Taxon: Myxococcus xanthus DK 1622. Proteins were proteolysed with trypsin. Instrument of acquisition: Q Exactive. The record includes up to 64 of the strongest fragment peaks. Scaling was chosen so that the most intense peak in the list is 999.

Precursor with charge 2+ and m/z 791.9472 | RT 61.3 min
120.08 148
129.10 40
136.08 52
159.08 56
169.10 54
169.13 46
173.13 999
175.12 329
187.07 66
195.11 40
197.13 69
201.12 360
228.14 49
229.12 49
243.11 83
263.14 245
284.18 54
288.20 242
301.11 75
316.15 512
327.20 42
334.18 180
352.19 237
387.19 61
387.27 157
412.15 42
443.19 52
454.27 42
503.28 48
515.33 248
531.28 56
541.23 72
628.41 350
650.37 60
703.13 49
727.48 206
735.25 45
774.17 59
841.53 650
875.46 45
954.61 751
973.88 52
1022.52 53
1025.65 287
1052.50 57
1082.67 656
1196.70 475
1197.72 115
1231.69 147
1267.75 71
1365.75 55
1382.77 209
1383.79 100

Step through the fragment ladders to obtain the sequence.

The neutral mass is 1581.880 Da for the 2+ precursor at m/z 791.9472.

y ions in order from the C-terminus, measured from water plus a proton (19.018):
y1 175.12: +156.10 = R
y2 288.20: +113.08 = L/I
y3 387.27: +99.07 = V
y4 515.33: +128.06 = Q
y5 628.41: +113.08 = L/I
y6 727.48: +99.07 = V
y7 841.53: +114.05 = N
y8 954.61: +113.08 = L/I
y9 1025.65: +71.04 = A
y10 1082.67: +57.02 = G
y11 1196.70: +114.03 = N
y12 1267.75: +71.05 = A
y13 1382.77: +115.02 = D
Step from the last y ion to MH+: 200.12 = possibly L/I + S, or T + V

Reading from the N-terminal end, the b series starts at a proton (1.007):
b2 201.12: +200.11 = possibly L/I + S, or T + V
b3 316.15: +115.03 = D
b4 387.19: +71.04 = A

The steps fix <gap 200.11>DANGALNVLQVLR, where a mass stands for residues that they leave open. L = Leu or Ile.

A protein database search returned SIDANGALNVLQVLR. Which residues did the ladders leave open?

SI accounts for the 200.11 gap (calc. 200.116).
Whole peptide: calculated 1581.884 Da, measured 1581.880.

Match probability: 99%
Interpreted peaks:
ion	m/z
int. DA-CO	159.08
a(2)	173.13
y(1)	175.12
int. DA	187.07
b(2)	201.12
int. LN	228.14
int. ID	229.12
int. ANG	243.11
y(2)	288.20
int. DAN	301.11
b(3)	316.15
int. LNV	327.20
b(4)	387.19
y(3)	387.27
y(4)	515.33
b(6)-NH3	541.23
y(5)	628.41
y(6)	727.48
y(7)	841.53
y(8)	954.61
y(9)	1025.65
y(10)	1082.67
y(11)	1196.70
y(12)	1267.75
y(13)-NH3	1365.75
y(13)	1382.77